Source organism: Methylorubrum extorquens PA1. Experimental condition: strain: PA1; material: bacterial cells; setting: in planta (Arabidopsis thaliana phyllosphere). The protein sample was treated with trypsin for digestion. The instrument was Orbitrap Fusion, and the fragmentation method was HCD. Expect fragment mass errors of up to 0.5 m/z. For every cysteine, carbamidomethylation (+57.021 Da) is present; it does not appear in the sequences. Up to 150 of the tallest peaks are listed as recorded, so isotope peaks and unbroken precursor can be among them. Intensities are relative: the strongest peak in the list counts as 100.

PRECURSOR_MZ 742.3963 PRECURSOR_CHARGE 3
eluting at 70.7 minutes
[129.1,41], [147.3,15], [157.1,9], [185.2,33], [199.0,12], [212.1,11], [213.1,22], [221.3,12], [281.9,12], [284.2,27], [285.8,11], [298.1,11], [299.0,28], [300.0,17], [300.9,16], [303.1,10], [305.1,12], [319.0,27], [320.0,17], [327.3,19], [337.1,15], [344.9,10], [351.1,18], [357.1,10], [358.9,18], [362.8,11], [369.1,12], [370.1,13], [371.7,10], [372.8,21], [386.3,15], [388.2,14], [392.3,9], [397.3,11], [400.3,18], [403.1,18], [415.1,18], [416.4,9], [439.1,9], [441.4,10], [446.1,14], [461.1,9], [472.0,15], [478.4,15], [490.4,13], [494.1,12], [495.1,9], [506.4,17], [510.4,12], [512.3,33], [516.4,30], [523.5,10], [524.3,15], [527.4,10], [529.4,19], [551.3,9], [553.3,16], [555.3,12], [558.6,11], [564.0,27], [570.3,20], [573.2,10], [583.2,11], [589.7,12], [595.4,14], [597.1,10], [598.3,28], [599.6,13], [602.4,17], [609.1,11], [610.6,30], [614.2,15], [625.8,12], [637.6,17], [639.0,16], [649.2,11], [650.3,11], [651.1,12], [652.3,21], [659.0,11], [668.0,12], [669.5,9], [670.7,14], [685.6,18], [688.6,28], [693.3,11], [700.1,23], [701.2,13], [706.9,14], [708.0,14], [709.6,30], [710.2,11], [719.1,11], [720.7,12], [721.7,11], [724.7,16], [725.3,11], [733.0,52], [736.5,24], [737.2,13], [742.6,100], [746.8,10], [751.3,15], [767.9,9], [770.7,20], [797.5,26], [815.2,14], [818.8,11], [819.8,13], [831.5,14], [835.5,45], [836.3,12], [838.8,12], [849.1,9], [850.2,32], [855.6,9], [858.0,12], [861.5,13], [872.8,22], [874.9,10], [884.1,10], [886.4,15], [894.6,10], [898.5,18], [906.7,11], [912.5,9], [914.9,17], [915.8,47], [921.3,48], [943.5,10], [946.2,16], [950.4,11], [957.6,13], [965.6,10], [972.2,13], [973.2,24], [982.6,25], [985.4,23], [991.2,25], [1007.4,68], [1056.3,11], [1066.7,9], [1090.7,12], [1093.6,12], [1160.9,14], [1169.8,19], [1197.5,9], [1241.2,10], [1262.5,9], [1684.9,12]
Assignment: LVALCEEAVAPWGDRAQVLK, very strong
PTMs: only the fixed ones | Elemental formula: C99H161N27O29S | Monoisotopic mass: 2224.1674 Da | Precursor mass error: -0.2 ppm | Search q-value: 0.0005
Assigned peaks: 129.1 (y1-H2O) | 147.3 (y1) | 185.2 (a2) | 213.1 (b2) | 284.2 (b3) | 397.3 (b4) | 610.6 (y16³⁺) | 670.7 (y12²⁺ or b12²⁺) | 736.5 (precursor-H2O³⁺) | 770.7 (y14²⁺) | 797.5 (b7-H2O) | 886.4 (y8 or b8) | 914.9 (y16²⁺) | 985.4 (b9) | 1007.4 (y18²⁺) | 1169.8 (y10)